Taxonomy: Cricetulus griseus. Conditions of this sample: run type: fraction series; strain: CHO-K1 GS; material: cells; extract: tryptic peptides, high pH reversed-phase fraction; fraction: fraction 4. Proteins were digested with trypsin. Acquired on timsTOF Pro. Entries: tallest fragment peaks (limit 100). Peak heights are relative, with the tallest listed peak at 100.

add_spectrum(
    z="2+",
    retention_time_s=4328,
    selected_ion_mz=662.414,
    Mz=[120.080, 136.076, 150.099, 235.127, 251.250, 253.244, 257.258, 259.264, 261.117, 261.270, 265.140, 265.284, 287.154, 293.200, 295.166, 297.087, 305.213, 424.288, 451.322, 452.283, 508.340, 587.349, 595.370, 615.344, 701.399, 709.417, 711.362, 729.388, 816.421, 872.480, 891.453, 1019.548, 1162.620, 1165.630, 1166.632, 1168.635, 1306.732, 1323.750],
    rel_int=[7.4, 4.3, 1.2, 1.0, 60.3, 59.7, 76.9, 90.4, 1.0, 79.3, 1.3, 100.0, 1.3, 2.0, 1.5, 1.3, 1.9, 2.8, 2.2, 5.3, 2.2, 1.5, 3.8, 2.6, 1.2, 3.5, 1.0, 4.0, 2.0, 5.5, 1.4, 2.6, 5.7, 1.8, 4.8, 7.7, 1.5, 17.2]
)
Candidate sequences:
1. (+304.21)-LGNVNAK(+304.21) - 60%
Measured neutral mass: 1322.813 Da
Matched peaks:
  451.322 y1
  305.213 intact tag